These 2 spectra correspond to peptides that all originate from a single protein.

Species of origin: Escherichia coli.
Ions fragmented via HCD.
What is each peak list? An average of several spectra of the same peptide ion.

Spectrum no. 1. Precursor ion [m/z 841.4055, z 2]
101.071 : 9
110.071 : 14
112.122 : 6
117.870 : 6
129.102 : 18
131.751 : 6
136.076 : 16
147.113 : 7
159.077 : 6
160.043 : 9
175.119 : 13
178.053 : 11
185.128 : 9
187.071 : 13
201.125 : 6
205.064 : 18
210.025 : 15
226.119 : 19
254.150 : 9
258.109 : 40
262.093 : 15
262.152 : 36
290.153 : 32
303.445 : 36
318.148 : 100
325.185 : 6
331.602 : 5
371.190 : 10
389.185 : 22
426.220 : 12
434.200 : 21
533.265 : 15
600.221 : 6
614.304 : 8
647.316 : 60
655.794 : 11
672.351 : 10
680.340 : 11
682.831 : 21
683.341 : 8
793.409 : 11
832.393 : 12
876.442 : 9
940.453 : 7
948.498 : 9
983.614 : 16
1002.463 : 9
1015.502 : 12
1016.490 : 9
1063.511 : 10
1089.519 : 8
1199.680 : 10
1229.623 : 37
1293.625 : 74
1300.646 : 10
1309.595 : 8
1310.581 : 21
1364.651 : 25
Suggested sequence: M[+15.9949]GIAPQQM[+15.9949]LFVGDSR
Certainty: 0.99
Matched peaks:
101.071 : 9 <Imm-Q>
110.071 : 14 <?>
112.122 : 6 <?>
117.870 : 6 <?>
129.102 : 18 <?>
131.751 : 6 <?>
136.076 : 16 <?>
147.113 : 7 <?>
159.077 : 6 <?>
160.043 : 9 <?>
175.119 : 13 <y(1)>
178.053 : 11 <?>
185.128 : 9 <internal-IA>
187.071 : 13 <?>
201.125 : 6 <?>
205.064 : 18 <b(2)>
210.025 : 15 <?>
226.119 : 19 <internal-PQ>
254.150 : 9 <b(3)-CH4SO>
258.109 : 40 <?>
262.093 : 15 <?>
262.152 : 36 <y(2)>
290.153 : 32 <a(3)>
303.445 : 36 <?>
318.148 : 100 <b(3)>
325.185 : 6 <b(4)-CH4SO>
331.602 : 5 <?>
371.190 : 10 <?>
389.185 : 22 <b(4)>
426.220 : 12 <?>
434.200 : 21 <y(4)>
533.265 : 15 <y(5)>
600.221 : 6 <?>
614.304 : 8 <b(6)>
647.316 : 60 <y(11)^2>
655.794 : 11 <?>
672.351 : 10 <?>
680.340 : 11 <y(6)>
682.831 : 21 <y(12)^2>
683.341 : 8 <y(12)^2 isotope>
793.409 : 11 <y(7)>
832.393 : 12 <parent-H2O^2>
876.442 : 9 <?>
940.453 : 7 <y(8)>
948.498 : 9 <?>
983.614 : 16 <?>
1002.463 : 9 <b(9)>
1015.502 : 12 <?>
1016.490 : 9 <?>
1063.511 : 10 <?>
1089.519 : 8 <?>
1199.680 : 10 <?>
1229.623 : 37 <y(11)-CH4SO>
1293.625 : 74 <y(11)>
1300.646 : 10 <?>
1309.595 : 8 <?>
1310.581 : 21 <?>
1364.651 : 25 <y(12)>

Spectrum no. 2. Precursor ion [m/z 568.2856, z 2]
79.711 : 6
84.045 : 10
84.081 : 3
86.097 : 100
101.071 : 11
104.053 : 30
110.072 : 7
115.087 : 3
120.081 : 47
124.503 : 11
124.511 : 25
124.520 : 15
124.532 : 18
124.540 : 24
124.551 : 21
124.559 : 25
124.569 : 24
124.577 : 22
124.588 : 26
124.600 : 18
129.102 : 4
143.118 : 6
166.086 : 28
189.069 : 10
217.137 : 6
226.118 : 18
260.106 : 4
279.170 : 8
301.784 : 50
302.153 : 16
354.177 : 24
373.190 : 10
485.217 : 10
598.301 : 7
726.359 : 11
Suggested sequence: MGIAPQQMLF
Certainty: 0.99
Matched peaks:
79.711 : 6 <?>
84.045 : 10 <Imm-Q-NH3>
84.081 : 3 <?>
86.097 : 100 <Imm-L/I>
101.071 : 11 <Imm-Q>
104.053 : 30 <Imm-M>
110.072 : 7 <?>
115.087 : 3 <?>
120.081 : 47 <Imm-F>
124.503 : 11 <?>
124.511 : 25 <?>
124.520 : 15 <?>
124.532 : 18 <?>
124.540 : 24 <?>
124.551 : 21 <?>
124.559 : 25 <?>
124.569 : 24 <?>
124.577 : 22 <?>
124.588 : 26 <?>
124.600 : 18 <?>
129.102 : 4 <?>
143.118 : 6 <?>
166.086 : 28 <y(1)>
189.069 : 10 <b(2)>
217.137 : 6 <?>
226.118 : 18 <internal-PQ>
260.106 : 4 <internal-QM>
279.170 : 8 <y(2)>
301.784 : 50 <?>
302.153 : 16 <b(3)>
354.177 : 24 <internal-PQQ>
373.190 : 10 <b(4)>
485.217 : 10 <internal-PQQM>
598.301 : 7 <b(6)>
726.359 : 11 <b(7)>

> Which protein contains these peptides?
Phosphoglycolate phosphatase (gph, P32662).

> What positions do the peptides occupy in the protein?
MGIAPQQMLF (180-189), MGIAPQQMLFVGDSR (180-194).

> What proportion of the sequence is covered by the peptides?
Covered: 15 of 252 residues = 6%.